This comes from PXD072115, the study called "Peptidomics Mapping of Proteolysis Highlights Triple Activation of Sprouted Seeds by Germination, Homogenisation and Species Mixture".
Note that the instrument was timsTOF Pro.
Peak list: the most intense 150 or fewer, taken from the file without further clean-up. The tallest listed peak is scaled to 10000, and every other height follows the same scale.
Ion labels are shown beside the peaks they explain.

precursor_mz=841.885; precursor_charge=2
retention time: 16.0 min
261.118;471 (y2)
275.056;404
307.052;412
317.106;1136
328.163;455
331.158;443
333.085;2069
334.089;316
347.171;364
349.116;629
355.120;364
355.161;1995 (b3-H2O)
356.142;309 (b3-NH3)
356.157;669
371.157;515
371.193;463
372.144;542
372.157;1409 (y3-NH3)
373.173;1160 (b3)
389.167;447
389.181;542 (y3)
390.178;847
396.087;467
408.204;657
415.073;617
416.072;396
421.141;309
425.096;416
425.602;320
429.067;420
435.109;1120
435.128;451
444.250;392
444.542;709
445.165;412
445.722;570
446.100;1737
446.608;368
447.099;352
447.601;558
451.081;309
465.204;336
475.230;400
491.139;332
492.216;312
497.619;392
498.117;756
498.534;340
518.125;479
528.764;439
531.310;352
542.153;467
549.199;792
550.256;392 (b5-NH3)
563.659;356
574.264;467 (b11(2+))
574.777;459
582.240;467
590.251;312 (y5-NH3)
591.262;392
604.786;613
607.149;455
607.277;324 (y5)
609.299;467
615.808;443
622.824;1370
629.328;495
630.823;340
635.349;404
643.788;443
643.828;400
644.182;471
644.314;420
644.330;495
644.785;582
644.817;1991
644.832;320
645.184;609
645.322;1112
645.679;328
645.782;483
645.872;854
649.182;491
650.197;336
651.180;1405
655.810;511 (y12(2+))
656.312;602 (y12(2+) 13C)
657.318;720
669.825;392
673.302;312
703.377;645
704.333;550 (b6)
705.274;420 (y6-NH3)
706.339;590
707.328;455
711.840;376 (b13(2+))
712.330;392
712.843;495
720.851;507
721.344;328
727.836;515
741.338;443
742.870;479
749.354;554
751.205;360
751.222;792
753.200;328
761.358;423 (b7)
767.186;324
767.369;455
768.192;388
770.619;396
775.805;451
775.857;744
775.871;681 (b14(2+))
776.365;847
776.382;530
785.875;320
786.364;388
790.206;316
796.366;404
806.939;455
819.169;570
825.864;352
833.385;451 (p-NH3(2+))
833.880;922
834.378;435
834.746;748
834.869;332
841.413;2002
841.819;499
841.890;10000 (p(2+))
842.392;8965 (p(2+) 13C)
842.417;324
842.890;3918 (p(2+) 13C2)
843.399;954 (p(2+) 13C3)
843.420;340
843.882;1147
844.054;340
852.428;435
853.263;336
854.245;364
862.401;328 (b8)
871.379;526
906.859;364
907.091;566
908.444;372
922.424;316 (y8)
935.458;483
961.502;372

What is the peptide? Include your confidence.
DKEPPHGTVDAFQQN
Probability correct: 0.90

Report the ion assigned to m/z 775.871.
The signal at m/z 775.871 is annotated b14(2+): the first 14 residues (DKEPPHGTVDAFQQ), charge 2+.

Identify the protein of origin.
Seed biotin-containing protein SBP65 (LOC101504303, A0A1S2XET4, Cicer arietinum), residues 40 to 54.